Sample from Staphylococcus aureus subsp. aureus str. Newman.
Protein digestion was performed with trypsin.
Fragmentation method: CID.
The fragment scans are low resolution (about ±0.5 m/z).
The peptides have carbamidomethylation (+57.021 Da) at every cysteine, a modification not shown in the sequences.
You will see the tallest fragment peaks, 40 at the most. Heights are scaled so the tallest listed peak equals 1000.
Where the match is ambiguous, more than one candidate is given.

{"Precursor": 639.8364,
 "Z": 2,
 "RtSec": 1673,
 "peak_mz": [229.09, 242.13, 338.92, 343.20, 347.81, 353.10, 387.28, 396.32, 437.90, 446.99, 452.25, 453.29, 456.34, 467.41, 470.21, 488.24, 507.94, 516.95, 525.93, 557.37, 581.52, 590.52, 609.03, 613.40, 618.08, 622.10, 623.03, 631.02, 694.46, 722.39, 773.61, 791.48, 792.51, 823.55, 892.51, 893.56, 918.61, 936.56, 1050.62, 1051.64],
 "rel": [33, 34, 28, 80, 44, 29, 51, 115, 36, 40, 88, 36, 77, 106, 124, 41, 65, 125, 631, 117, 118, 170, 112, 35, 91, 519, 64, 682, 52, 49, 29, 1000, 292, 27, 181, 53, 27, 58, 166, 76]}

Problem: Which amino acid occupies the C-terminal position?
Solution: R = arginine.

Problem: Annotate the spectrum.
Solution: 242.13 = y2 | 343.20 = y3 | 456.34 = y4 | 557.37 = y5 | 694.46 = y6 | 347.81 = y6++ | 791.48 = y7 | 396.32 = y7++ | 892.51 = y8 | 446.99 = y8++ | 1050.62 = y10 | 525.93 = y10++ | 590.52 = y11++ | 229.09 = b2 | 387.28 = b4 | 488.24 = b5 | 722.39 = b7 | 823.55 = b8 | 936.56 = b9 | 773.61 = y7-H2O | 437.90 = y8-H2O++ | 516.95 = y10-H2O++ | 581.52 = y11-H2O++ | 470.21 = b5-H2O | 918.61 = b9-H2O | 631.02 = parent-H2O++ | 792.51 = y7 M+1 | 893.56 = y8 M+1 | 1051.64 = y10 M+1

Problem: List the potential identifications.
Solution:
1. VEGTTPHTITGR[+10.0083] | 0.99

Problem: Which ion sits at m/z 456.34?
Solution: m/z 456.34 is identified as y4, representing the last 4 residues (ITGR), charge 1+.

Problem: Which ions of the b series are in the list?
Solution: b2, b4, b5, b7, b8 and b9.